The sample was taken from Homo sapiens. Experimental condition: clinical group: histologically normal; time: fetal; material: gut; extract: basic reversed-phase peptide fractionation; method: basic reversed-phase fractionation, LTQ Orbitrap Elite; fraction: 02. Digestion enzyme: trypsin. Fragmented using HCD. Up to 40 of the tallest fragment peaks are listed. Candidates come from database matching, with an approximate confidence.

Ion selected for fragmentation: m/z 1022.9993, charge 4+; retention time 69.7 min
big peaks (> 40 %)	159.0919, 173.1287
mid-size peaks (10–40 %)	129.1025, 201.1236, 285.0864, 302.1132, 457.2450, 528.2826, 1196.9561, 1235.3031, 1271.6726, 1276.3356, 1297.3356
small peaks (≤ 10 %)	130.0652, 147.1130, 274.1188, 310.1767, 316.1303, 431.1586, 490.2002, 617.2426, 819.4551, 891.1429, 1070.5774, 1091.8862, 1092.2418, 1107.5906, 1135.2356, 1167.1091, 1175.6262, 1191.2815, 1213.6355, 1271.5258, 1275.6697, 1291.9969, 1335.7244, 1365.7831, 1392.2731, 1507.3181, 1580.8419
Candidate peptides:
1) TVWDWELM[+15.9949]NDIKPIWQRPSKEVEEDEYKAFYK	0.60
Measured neutral mass: 4087.968 Da
Labelled peaks: 129.10: y1-H2O, 147.11: y1, 159.09: Imm-W, 173.13: a2, 201.12: b2, 274.12: internal WD-CO, 302.11: internal WD, 310.18: y2, 316.13: internal WE, 431.16: internal DWE, 457.25: y3, 490.20: internal LM[+15.9949]ND, 528.28: y4